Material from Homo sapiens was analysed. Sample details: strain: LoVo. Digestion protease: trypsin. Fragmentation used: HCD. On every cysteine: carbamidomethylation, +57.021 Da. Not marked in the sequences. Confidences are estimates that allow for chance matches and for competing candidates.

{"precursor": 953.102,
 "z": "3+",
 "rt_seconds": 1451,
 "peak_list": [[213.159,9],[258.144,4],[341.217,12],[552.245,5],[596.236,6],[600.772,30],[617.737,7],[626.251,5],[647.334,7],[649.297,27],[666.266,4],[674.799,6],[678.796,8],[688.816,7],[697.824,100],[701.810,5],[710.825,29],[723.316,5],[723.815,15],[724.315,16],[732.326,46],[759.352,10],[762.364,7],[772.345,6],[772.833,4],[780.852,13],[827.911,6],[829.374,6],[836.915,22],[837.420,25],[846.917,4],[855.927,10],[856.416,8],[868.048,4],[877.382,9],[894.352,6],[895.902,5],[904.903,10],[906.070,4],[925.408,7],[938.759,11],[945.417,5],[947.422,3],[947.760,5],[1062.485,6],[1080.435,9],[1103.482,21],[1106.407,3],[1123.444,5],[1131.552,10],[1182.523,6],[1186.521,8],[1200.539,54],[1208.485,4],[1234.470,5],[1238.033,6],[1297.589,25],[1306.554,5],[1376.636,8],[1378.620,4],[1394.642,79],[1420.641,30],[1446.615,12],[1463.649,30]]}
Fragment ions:
647.334  y5
762.364  y6
877.382  y7
1103.482  y9
552.245  y9++
1200.539  y10
600.772  y10++
1297.589  y11
649.297  y11++
1394.642  y12
697.824  y12++
868.048  y21+++
1463.649  b11
732.326  b11++
780.852  b12++
829.374  b13++
258.144  y2-H2O
1182.523  y10-H2O
1376.636  y12-H2O
688.816  y12-H2O++
1446.615  b11-NH3
723.316  b11-H2O++
723.815  b11-NH3++
772.345  b12-NH3++
947.422  precursor-NH3+++
724.315  b11-NH3++ isotope
947.760  precursor-NH3+++ isotope
First choice: [+43.0058]-VIQWCTHHKDDPPPPEDDENKEK (confidence 0.90)
Modified residues: carbamylation on the N-terminus | Calculated monoisotopic mass: 2856.2773 Da | Share of listed intensity explained: 63% | Taxon: Homo sapiens